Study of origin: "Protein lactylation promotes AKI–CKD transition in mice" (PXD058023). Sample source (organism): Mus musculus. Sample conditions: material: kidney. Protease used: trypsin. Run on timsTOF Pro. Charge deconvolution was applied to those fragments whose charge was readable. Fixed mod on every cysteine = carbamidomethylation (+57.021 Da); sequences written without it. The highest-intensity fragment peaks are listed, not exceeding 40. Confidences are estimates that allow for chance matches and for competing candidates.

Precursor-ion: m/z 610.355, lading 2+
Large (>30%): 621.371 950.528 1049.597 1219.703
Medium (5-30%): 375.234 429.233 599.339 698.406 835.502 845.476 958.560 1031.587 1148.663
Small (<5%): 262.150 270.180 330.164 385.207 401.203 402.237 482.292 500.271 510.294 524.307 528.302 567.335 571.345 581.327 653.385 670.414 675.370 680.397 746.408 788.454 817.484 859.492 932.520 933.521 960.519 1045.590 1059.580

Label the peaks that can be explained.
| m/z | ion |
|---|---|
| 1049.597 | y8 |
| 950.528 | y7 |
| 1219.703 | parent |
| 621.371 | y5 |
| 835.502 | y6 |
| 599.339 | b5 |
| 698.406 | b6 |
| 375.234 | y3 |
| 845.476 | b7 |
| 1031.587 | y8-18 |
| 429.233 | int. VDK[hydroxyisobutyryl] |
| 1148.663 | y9 |
| 958.560 | b8 |
| 528.302 | int. VVDK[hydroxyisobutyryl] |
| 262.150 | y2 |
| 385.207 | b4 |
| 571.345 | a5 |
| 581.327 | b5-18 |
| 270.180 | b3 |
| 670.414 | a6 |
| 680.397 | b6-18 |
| 932.520 | y7-18 |
| 330.164 | int. DK[hydroxyisobutyryl] |
| 817.484 | y6-18 |
| 1045.590 | b9 |

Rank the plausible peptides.
1. AVVDK[hydroxyisobutyryl]VFLSR, probability 90%

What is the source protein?
ATP-binding cassette sub-family D member 3 (Abcd3, P55096), residues 57 to 66.

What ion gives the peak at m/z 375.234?
Ion: y3. m/z: 375.234. Corresponds to the last 3 residues (LSR), charge 1+.

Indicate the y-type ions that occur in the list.
y2, y3, y5, y6, y7, y8 and y9.

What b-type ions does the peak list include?
b3, b4, b5, b6, b7, b8 and b9.